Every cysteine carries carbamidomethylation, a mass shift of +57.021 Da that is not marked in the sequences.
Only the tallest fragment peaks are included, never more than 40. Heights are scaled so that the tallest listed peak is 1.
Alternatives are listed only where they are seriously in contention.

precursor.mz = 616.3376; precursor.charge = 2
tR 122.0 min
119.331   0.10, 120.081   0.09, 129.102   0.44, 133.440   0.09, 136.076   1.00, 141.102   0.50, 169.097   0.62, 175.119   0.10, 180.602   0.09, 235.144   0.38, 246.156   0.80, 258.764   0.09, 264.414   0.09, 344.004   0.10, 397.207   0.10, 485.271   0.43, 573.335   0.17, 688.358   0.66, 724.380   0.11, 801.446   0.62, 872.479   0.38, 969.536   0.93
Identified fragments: 136.076 is imm(Y), 141.102 is internal PA-CO, 169.097 is internal PA, 175.119 is y1, 235.144 is a2, 246.156 is y2, 397.207 is internal PAIN(deam), 485.271 is y9++, 573.335 is y5, 688.358 is y6, 801.446 is y7, 872.479 is y8, 969.536 is y9
Best candidate: VYPAIN(deam)VLDAR 99%
Modifications: deamidation on N6
Theoretical neutral mass: 1230.6608 Da
Precursor mass error: -0.2 ppm
Matched intensity: 85%
Bond coverage: 7 of 10
Protein match: Spfh domain protein (NAMH_1558, B9L6F9)
Location: 123-133
Precursor neutral mass: 1230.661 Da
Order taken from the database: V1-Y2, V7-D9

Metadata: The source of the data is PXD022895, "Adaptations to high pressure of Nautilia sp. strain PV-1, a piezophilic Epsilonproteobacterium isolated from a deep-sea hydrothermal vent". The sample under study is from Nautilia sp. PV-1. Experimental condition: strain: PV-1; material: cells; genome: NZ_CP026530. The protein sample was treated with trypsin for digestion. The mass spectrometer was Q Exactive HF.